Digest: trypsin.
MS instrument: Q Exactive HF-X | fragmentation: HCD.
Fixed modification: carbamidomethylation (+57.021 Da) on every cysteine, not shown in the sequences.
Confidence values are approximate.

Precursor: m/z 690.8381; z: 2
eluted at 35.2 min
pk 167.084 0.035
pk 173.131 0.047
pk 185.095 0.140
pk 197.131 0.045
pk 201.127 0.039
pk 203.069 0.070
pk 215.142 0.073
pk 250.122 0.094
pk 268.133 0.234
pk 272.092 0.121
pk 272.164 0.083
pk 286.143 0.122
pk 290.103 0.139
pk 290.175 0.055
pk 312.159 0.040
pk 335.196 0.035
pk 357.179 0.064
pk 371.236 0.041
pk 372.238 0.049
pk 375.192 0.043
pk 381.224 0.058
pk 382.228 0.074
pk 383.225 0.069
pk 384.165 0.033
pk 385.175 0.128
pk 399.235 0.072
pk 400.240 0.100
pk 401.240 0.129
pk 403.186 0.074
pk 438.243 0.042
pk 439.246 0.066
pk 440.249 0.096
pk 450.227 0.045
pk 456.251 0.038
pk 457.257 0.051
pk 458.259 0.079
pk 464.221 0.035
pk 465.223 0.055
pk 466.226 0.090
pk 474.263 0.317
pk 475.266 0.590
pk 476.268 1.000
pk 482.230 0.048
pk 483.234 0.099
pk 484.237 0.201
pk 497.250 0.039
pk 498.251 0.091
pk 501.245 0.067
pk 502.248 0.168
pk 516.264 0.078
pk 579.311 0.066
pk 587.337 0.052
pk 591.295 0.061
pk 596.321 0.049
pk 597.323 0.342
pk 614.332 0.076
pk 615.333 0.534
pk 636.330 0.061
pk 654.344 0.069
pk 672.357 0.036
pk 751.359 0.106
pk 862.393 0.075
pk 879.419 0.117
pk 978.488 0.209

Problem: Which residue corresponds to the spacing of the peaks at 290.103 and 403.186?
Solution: gap=113.083; residue=leucine or isoleucine (L/I); residue mass=113.084

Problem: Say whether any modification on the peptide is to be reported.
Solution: Nope.

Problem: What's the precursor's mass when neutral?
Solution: 1379.662 Da, i.e. (m/z − 1.00728) × 2.

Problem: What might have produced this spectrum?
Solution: SDSIVQDSVDTSK
Match probability: 0.99

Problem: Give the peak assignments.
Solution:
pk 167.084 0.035 none
pk 173.131 0.047 none
pk 185.095 0.140 none
pk 197.131 0.045 none
pk 201.127 0.039 none
pk 203.069 0.070 b2
pk 215.142 0.073 none
pk 250.122 0.094 none
pk 268.133 0.234 none
pk 272.092 0.121 b3-H2O
pk 272.164 0.083 none
pk 286.143 0.122 none
pk 290.103 0.139 b3
pk 290.175 0.055 none
pk 312.159 0.040 none
pk 335.196 0.035 y3
pk 357.179 0.064 none
pk 371.236 0.041 none
pk 372.238 0.049 none
pk 375.192 0.043 a4
pk 381.224 0.058 none
pk 382.228 0.074 none
pk 383.225 0.069 none
pk 384.165 0.033 none
pk 385.175 0.128 b4-H2O
pk 399.235 0.072 none
pk 400.240 0.100 none
pk 401.240 0.129 none
pk 403.186 0.074 b4
pk 438.243 0.042 none
pk 439.246 0.066 none
pk 440.249 0.096 none
pk 450.227 0.045 y4
pk 456.251 0.038 IVQD internal
pk 457.257 0.051 none
pk 458.259 0.079 none
pk 464.221 0.035 none
pk 465.223 0.055 none
pk 466.226 0.090 none
pk 474.263 0.317 none
pk 475.266 0.590 none
pk 476.268 1.000 none
pk 482.230 0.048 none
pk 483.234 0.099 none
pk 484.237 0.201 none
pk 497.250 0.039 none
pk 498.251 0.091 none
pk 501.245 0.067 none
pk 502.248 0.168 none
pk 516.264 0.078 none
pk 579.311 0.066 none
pk 587.337 0.052 none
pk 591.295 0.061 none
pk 596.321 0.049 none
pk 597.323 0.342 none
pk 614.332 0.076 none
pk 615.333 0.534 none
pk 636.330 0.061 y6
pk 654.344 0.069 none
pk 672.357 0.036 none
pk 751.359 0.106 y7
pk 862.393 0.075 y8-NH3
pk 879.419 0.117 y8
pk 978.488 0.209 y9